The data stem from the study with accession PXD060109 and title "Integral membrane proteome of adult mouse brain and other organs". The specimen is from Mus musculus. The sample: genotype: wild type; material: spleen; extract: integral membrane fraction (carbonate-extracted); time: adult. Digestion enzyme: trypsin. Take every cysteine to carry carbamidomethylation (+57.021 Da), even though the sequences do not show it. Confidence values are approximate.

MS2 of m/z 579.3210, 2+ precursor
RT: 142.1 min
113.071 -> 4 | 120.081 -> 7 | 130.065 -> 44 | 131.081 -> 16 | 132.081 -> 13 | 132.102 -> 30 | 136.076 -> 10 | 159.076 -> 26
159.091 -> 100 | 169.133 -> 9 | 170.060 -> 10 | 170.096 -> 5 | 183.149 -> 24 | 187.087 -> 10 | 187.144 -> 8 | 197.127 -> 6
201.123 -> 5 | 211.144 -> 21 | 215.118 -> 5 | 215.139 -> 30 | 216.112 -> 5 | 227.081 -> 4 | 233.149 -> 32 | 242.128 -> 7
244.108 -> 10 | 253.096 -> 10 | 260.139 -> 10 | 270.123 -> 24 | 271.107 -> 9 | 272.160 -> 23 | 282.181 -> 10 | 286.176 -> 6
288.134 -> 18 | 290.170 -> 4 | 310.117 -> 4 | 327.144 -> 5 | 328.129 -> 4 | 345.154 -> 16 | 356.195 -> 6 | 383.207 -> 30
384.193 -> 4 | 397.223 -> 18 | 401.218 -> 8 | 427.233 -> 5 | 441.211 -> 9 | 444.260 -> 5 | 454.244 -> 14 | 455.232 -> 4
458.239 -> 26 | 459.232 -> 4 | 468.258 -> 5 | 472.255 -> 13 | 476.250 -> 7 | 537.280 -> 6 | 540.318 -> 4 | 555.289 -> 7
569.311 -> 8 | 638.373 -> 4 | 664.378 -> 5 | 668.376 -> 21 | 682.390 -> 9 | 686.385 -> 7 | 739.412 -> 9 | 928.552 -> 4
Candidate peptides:
#1 WTLAPIWGTL: 99%
Error: -0.5 ppm; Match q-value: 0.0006; Protein match: Translocator protein (Tspo, P50637); Location: 47-56; Protein's organism: Mus musculus
Peak annotations:
159.091	immonium W
233.149	y2
132.102	y1
383.207	b3-H2O
215.139	y2-H2O
458.239	y4-H2O
159.076	int. GT
183.149	int. PI-CO
270.123	b2-H2O
272.160	y3-H2O
211.144	int. PI
668.376	y6-H2O
397.223	int. PIW
288.134	b2
131.081	int. GT-CO
345.154	int. WGT
454.244	b4-H2O
472.255	b4
244.108	int. WG
282.181	int. LAP
260.139	a2
682.390	b6
739.412	y7-H2O
401.218	b3
569.311	b5
476.250	y4
555.289	int. PIWGT
686.385	y6
286.176	int. TLA
216.112	int. WG-CO
468.258	int. APIW
664.378	b6-H2O
327.144	int. WGT-H2O
444.260	a4
290.170	y3